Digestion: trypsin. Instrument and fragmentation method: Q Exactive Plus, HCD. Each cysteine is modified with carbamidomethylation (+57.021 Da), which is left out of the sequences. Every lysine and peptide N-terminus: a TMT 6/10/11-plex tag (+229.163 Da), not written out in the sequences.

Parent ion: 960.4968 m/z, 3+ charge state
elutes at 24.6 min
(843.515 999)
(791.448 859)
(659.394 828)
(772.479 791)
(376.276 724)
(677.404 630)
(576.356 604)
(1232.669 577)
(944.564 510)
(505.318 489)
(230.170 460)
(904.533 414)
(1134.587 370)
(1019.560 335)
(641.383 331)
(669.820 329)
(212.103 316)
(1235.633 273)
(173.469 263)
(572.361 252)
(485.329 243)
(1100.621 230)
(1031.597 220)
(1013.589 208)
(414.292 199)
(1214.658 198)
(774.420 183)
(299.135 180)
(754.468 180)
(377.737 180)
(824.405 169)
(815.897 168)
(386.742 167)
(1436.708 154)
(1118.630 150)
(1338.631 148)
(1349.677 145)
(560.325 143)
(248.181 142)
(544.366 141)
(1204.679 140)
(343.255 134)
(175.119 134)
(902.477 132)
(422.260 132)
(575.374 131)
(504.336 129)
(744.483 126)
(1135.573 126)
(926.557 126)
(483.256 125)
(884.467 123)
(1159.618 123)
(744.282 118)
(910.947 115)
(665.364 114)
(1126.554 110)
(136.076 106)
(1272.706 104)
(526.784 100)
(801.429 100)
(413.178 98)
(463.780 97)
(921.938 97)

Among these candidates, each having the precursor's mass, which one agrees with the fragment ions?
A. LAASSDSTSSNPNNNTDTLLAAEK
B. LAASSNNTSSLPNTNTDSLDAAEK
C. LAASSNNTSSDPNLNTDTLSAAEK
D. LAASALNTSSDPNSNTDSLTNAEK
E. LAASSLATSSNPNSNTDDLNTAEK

E: LAASSLATSSNPNSNTDDLNTAEK. Matched fragment ions of the b and y series: 9 for A, 8 for B, 8 for C, 9 for D and 23 for E.

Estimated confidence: 99%
What each peak is: 843.52 -> b7; 791.45 -> y5; 659.39 -> b5; 772.48 -> b6; 376.28 -> y1; 677.40 -> y4; 576.36 -> y3; 1232.67 -> b11; 944.56 -> b8; 505.32 -> y2; 230.17 -> intact tag; 904.53 -> y6; 1134.59 -> y8; 1019.56 -> y7; 641.38 -> b5-18; 212.10 -> NP internal; 1235.63 -> y9; 572.36 -> b4; 485.33 -> b3; 1100.62 -> b10-18; 1031.60 -> b9; 1013.59 -> b9-18; 414.29 -> b2; 1214.66 -> b11-18; 774.42 -> y5-17; 299.14 -> SNP internal; 754.47 -> b6-18; 824.41 -> y13^2; 815.90 -> y13-17^2; 1436.71 -> y11; 1118.63 -> b10; 1349.68 -> y10; 544.37 -> a4; 1204.68 -> a11; 343.26 -> b1; 744.48 -> a6; 926.56 -> b8-18; 413.18 -> SNPN internal